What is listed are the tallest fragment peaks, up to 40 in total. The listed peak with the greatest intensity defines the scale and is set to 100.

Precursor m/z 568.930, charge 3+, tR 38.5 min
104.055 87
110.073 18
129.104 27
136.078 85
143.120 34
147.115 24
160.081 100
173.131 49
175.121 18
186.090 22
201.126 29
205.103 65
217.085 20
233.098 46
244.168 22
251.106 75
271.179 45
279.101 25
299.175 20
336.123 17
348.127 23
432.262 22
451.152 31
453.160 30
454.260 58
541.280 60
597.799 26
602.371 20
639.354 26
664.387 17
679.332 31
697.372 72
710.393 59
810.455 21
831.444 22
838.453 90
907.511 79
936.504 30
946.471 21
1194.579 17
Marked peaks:
* 104.055 = M immonium
* 136.078 = Y immonium
* 907.511 = y8
* 251.106 = int(DY-CO)
* 697.372 = y6
* 205.103 = a2
* 541.280 = y4
* 454.260 = y8^2
* 233.098 = b2
* 679.332 = y12^2
* 451.152 = int(DYGD)
* 129.104 = y1-H2O
* 597.799 = y11^2
* 279.101 = int(DY)
* 147.115 = y1
* 348.127 = b3
* 810.455 = y7
* 217.085 = int(TD)
* 110.073 = H immonium
* 336.123 = int(DYG)
Top candidate: MTDYGDDPLGVHQEK
Certainty: 99%
Modifications: none
Calculated mass: 1703.7461 Da
Matched intensity: 56%
Bonds covered: 8 of 14
Residues whose order the peaks leave open: M1-T2, G5-D7, G10-V11, H12-E14

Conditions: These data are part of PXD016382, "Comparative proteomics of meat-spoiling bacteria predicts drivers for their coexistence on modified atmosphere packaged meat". For digestion, trypsin was used. The fragmentation method was HCD, and the measurements were made on Q Exactive HF-X.